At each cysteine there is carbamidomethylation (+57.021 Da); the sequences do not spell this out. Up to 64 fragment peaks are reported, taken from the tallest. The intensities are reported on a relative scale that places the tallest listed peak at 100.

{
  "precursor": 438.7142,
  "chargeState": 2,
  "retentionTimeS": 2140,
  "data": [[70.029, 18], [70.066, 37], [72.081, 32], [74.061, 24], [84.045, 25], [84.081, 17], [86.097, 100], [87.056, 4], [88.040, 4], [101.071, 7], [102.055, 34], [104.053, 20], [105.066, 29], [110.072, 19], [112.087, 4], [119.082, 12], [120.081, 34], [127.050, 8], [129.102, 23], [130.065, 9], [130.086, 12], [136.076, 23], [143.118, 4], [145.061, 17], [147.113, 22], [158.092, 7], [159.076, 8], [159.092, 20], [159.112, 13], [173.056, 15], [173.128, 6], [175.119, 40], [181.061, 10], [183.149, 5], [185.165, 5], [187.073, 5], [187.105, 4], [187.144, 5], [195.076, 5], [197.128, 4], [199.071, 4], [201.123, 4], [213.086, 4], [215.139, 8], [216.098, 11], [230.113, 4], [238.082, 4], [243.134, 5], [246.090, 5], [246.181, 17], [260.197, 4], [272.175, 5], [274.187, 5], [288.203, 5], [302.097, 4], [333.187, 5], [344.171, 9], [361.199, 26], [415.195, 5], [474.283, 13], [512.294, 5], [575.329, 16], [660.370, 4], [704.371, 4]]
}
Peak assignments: 175.119 y1 +R; 361.199 y2 +W; 474.283 y3 +I; 575.329 y4 +T; 704.371 y5 +E; 173.056 b2 +DG; 302.097 b3 +E; 158.092 y1-NH3; 344.171 y2-NH3; 88.040 a1; 145.061 a2; 74.061 Imm-T; 84.045 Imm-E-H2O; 86.097 Imm-L/I; 102.055 Imm-E; 112.087 Imm-R-NH3; 159.092 Imm-W
Proposed peptides: {"DGETIWR": "98%"}
PTMs: none; Molecular formula: C38H57N11O13; Theoretical neutral mass: 875.4137 Da; Intensity explained: 42%; Bond coverage: 5 of 6; Observed mass: 875.414 Da; Termini: one end was not made by the enzyme

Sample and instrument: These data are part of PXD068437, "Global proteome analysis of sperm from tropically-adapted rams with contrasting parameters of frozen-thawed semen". Taxon: Ovis aries. Label-free shotgun proteomics of sperm from tropically adapted hair rams classified as high or low semen freezability based on the loss of post-thaw motility. Each ram contributed two pooled sperm samples, from odd- and even-numbered collection days, each run in technical duplicate. The aim was to find proteins linked to sperm cryotolerance. Recorded for this sample: strain: hair sheep. Protease: trypsin. Source instrument: Q Exactive Plus.